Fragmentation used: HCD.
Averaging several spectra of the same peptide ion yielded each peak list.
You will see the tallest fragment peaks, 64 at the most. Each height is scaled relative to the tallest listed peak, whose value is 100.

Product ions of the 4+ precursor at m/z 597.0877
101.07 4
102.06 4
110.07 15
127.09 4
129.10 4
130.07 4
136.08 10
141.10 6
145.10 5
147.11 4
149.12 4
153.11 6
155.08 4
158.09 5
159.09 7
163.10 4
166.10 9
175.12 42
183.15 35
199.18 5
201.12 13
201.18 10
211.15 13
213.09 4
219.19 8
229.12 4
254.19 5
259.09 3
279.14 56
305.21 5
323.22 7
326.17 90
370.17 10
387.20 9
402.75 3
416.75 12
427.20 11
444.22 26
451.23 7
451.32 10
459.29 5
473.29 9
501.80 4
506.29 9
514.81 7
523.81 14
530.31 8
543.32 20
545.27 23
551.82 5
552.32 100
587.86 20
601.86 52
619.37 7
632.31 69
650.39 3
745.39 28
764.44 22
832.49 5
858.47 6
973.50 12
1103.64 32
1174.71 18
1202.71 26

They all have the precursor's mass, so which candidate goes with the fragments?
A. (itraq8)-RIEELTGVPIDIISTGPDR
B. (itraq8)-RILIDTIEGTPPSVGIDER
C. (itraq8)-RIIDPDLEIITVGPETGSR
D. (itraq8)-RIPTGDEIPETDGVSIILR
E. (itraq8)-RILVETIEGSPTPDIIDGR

Final answer: A, (itraq8)-RIEELTGVPIDIISTGPDR.

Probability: 99%
Labelled peaks: 175.12 [y1], 387.20 [y3], 444.22 [y4], 545.27 [y5], 632.31 [y6], 745.39 [y7], 858.47 [y8], 973.50 [y9], 832.49 [b4], 416.75 [b4^2], 473.29 [b5^2], 523.81 [b6^2], 1103.64 [b7], 552.32 [b7^2], 1202.71 [b8], 601.86 [b8^2], 650.39 [b9^2], 764.44 [b11^2], 158.09 [y1-17], 370.17 [y3-17], 427.20 [y4-17], 514.81 [b6-18^2], 543.32 [b7-18^2], 1174.71 [a8], 127.09 [internal GP-28], 155.08 [internal GP], 183.15 [internal PI-28], 201.12 [internal IS], 211.15 [internal PI], 213.09 [internal PD], 229.12 [internal ID], 259.09 [internal EE], 326.17 [internal PID], 102.06 [imm. E], 305.21 [whole tag]